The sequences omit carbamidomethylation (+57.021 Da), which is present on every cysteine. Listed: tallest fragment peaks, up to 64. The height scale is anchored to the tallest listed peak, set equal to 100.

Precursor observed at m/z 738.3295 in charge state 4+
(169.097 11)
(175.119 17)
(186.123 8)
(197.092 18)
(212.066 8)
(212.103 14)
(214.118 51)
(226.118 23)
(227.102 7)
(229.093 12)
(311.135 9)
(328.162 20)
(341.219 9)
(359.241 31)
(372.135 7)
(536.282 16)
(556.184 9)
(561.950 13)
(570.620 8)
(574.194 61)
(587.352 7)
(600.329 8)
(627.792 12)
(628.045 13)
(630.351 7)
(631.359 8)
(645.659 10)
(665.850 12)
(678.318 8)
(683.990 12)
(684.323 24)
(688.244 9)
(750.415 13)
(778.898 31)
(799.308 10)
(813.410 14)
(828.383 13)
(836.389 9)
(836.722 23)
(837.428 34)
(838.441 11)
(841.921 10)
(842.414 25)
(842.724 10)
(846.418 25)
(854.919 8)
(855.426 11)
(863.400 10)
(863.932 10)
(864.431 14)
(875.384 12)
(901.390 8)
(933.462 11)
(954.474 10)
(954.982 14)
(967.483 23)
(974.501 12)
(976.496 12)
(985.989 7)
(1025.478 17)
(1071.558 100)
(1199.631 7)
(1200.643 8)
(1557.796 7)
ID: VNNPGGCSDPQTS(ph)PEMKPHSYLDAIR, confident, 98%
PTMs: phosphorylation on S13
Formula: C120H189N36O45PS2
Calculated monoisotopic mass: 2949.2787 Da
Precursor error: +3.5 ppm
Intensity explained: 57%
Backbone bonds with an ion: 12 of 25
Neutral mass: 2949.289 Da
Residues the ladder does not order: V1-N2, P4-D9, P10-S13, P14-E15, H19-S20, L22-D23, A24-I25
Fragment assignments:
(169.097 11) [unassigned]
(175.119 17) [y1+]
(186.123 8) [a2+]
(197.092 18) [b2-NH3+]
(212.066 8) [unassigned]
(212.103 14) [int NP]
(214.118 51) [b2+]
(226.118 23) [int PQ]
(227.102 7) [int PE]
(229.093 12) [int NN]
(311.135 9) [b3-NH3+]
(328.162 20) [b3+]
(341.219 9) [unassigned]
(359.241 31) [y3+]
(372.135 7) [int PGGC]
(536.282 16) [y9++]
(556.184 9) [unassigned]
(561.950 13) [unassigned]
(570.620 8) [unassigned]
(574.194 61) [int PGGCSD]
(587.352 7) [y5+]
(600.329 8) [y10++]
(627.792 12) [unassigned]
(628.045 13) [unassigned]
(630.351 7) [unassigned]
(631.359 8) [unassigned]
(645.659 10) [unassigned]
(665.850 12) [y11++]
(678.318 8) [unassigned]
(683.990 12) [y17+++]
(684.323 24) [y17+++ isotope]
(688.244 9) [unassigned]
(750.415 13) [y6+]
(778.898 31) [y13++]
(799.308 10) [unassigned]
(813.410 14) [y14-H3PO4++]
(828.383 13) [unassigned]
(836.389 9) [unassigned]
(836.722 23) [unassigned]
(837.428 34) [unassigned]
(838.441 11) [unassigned]
(841.921 10) [unassigned]
(842.414 25) [unassigned]
(842.724 10) [unassigned]
(846.418 25) [unassigned]
(854.919 8) [unassigned]
(855.426 11) [unassigned]
(863.400 10) [unassigned]
(863.932 10) [y15-H3PO4++]
(864.431 14) [y15-H3PO4++ isotope]
(875.384 12) [unassigned]
(901.390 8) [unassigned]
(933.462 11) [unassigned]
(954.474 10) [unassigned]
(954.982 14) [unassigned]
(967.483 23) [unassigned]
(974.501 12) [y8+]
(976.496 12) [y17-H3PO4++]
(985.989 7) [unassigned]
(1025.478 17) [y17++]
(1071.558 100) [y9+]
(1199.631 7) [unassigned]
(1200.643 8) [unassigned]
(1557.796 7) [unassigned]

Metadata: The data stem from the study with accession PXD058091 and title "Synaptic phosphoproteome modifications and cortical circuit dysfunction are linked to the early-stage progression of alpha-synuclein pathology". The sample analysed here came from Mus musculus. The sample: strain: C57; material: sensorimotor cortex homogenate; treatment: monomeric alpha-synuclein (control); time: 3 months post-injection; extract: phosphopeptide enrichment (PolyMAC). For digestion, trypsin was used. The spectra come from Orbitrap Fusion Lumos, and fragmentation was by HCD.